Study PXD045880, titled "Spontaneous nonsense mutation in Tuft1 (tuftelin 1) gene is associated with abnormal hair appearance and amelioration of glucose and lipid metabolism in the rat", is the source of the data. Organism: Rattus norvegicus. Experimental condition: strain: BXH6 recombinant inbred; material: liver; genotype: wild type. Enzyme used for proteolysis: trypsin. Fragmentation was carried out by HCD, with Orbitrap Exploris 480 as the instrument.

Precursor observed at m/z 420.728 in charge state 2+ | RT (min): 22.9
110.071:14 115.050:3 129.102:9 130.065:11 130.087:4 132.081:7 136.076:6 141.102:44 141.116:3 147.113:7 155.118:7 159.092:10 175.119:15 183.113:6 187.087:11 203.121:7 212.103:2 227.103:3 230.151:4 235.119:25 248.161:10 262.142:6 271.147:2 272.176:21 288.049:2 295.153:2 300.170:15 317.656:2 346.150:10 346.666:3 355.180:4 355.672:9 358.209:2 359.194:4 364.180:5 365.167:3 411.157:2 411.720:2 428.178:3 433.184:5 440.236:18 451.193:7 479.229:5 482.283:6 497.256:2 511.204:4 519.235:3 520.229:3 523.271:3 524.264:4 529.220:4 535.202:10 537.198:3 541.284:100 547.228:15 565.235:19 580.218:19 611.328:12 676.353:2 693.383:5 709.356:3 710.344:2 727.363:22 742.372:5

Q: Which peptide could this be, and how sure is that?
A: LWTGAHR
Confidence: good

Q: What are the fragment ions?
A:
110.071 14 imm. H
115.050 3 ?
129.102 9 ?
130.065 11 ?
130.087 4 ?
132.081 7 ?
136.076 6 ?
141.102 44 ?
141.116 3 ?
147.113 7 ?
155.118 7 ?
159.092 10 imm. W
175.119 15 y1
183.113 6 ?
187.087 11 ?
203.121 7 ?
212.103 2 ?
227.103 3 ?
230.151 4 ?
235.119 25 ?
248.161 10 ?
262.142 6 y5-18^2
271.147 2 y5^2
272.176 21 a2
288.049 2 ?
295.153 2 y2-17
300.170 15 b2
317.656 2 ?
346.150 10 ?
346.666 3 ?
355.180 4 y6-18^2
355.672 9 y6-17^2
358.209 2 ?
359.194 4 ?
364.180 5 ?
365.167 3 ?
411.157 2 ?
411.720 2 p-18^2
428.178 3 ?
433.184 5 ?
440.236 18 y4
451.193 7 ?
479.229 5 ?
482.283 6 ?
497.256 2 ?
511.204 4 ?
519.235 3 ?
520.229 3 ?
523.271 3 y5-18
524.264 4 ?
529.220 4 ?
535.202 10 ?
537.198 3 ?
541.284 100 y5
547.228 15 ?
565.235 19 ?
580.218 19 ?
611.328 12 ?
676.353 2 ?
693.383 5 ?
709.356 3 y6-18
710.344 2 ?
727.363 22 y6
742.372 5 ?

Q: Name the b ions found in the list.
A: b2.

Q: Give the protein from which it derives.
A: Lipase maturation factor 2 (Lmf2, A1L1J9), residues 431 to 437; it is shared, with other genes numbering 1.